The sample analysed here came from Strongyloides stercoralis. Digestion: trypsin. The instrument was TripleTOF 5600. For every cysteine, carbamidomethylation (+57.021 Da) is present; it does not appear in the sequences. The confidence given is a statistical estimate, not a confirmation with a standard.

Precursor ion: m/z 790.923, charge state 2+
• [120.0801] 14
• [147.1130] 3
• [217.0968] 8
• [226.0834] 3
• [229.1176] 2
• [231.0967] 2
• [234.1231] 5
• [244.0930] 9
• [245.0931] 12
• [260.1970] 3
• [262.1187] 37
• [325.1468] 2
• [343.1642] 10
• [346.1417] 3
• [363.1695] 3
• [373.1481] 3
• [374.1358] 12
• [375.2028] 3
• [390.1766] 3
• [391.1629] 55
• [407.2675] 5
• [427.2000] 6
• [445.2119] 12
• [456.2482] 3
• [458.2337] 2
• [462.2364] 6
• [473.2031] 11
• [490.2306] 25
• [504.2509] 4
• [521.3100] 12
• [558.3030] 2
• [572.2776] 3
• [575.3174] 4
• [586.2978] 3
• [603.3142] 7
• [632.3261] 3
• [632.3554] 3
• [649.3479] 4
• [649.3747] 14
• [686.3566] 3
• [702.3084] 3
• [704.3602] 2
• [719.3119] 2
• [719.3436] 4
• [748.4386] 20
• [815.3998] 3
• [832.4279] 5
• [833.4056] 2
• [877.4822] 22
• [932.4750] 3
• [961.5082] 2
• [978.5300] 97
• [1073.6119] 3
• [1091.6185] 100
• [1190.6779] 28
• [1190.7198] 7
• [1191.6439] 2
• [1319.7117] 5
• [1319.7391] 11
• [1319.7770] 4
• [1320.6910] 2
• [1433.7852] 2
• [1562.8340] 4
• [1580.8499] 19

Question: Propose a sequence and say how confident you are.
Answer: FNEVITEVQNFIK
Confidence: 0.99

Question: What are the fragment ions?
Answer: 147.1130 = y1+, 260.1970 = y2+, 407.2675 = y3+, 521.3100 = y4+, 649.3747 = y5+, 748.4386 = y6+, 877.4822 = y7+, 978.5300 = y8+, 1091.6185 = y9+, 1190.6779 = y10+, 1319.7117 = y11+, 1433.7852 = y12+, 262.1187 = b2+, 391.1629 = b3+, 490.2306 = b4+, 603.3142 = b5+, 704.3602 = b6+, 833.4056 = b7+, 932.4750 = b8+, 961.5082 = y8-NH3+, 1073.6119 = y9-H2O+, 245.0931 = b2-NH3+, 373.1481 = b3-H2O+, 374.1358 = b3-NH3+, 473.2031 = b4-NH3+, 586.2978 = b5-NH3+, 686.3566 = b6-H2O+, 815.3998 = b7-H2O+, 234.1231 = a2+, 363.1695 = a3+, 462.2364 = a4+, 575.3174 = a5+, 226.0834 = int(NE-H2O), 229.1176 = int(EV), 231.0967 = int(TE), 244.0930 = int(NE), 343.1642 = int(NEV), 375.2028 = int(NFI), 390.1766 = int(QNF), 456.2482 = int(NEVI), 120.0801 = imm F

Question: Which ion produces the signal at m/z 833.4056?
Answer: You are looking at b7+ at m/z 833.4056, which corresponds to the first 7 residues (FNEVITE), charge 1+.

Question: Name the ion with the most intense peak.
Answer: The identity of the m/z 1091.6185 peak is y9+: the last 9 residues (ITEVQNFIK), charge 1+.

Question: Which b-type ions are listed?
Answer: b2, b3, b4, b5, b6, b7 and b8.

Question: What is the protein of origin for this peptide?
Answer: Elongation factor 1-alpha (A0AAF5DDX5), residues 1381 to 1393; it is shared, with other genes numbering 3.